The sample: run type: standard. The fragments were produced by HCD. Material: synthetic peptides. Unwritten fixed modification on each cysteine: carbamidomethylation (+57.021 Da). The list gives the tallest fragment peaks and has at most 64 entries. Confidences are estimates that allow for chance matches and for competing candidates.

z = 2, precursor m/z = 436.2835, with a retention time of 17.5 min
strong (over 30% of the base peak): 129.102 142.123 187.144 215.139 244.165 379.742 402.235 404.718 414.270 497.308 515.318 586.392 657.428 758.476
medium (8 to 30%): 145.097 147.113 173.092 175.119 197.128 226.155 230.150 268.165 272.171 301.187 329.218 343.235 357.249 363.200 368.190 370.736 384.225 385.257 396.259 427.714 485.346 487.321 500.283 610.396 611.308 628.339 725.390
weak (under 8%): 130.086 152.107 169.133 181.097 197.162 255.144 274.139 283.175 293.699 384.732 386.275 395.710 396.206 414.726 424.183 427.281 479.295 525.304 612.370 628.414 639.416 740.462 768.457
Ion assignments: 129.102 (y1-H2O) | 130.086 (y1-NH3) | 145.097 (internal TA-CO) | 147.113 (y1) | 173.092 (internal TA) | 187.144 (a2) | 197.128 (b2-H2O) | 215.139 (b2) | 226.155 (y2-H2O) | 230.150 (internal TK) | 244.165 (y2) | 268.165 (b3-H2O) | 274.139 (internal TAT) | 283.175 (internal ATK-H2O) | 293.699 (y5(2+)) | 301.187 (internal ATK) | 329.218 (y6(2+)) | 343.235 (internal TKI) | 357.249 (y3) | 370.736 (y7-H2O(2+)) | 379.742 (y7(2+)) | 402.235 (internal TATK) | 414.270 (internal ATKI) | 427.281 (prec-H2O(2+)) | 485.346 (y4) | 487.321 (a5) | 497.308 (b5-H2O) | 515.318 (b5) | 586.392 (y5) | 610.396 (b6-H2O) | 639.416 (y6-H2O) | 657.428 (y6) | 740.462 (y7-H2O) | 758.476 (y7)
Candidates:
  ITATKIPK (99%)
Modified residues: none | Monoisotopic mass: 870.5539 Da | Explained intensity: 75% | Stretches of unproven order: none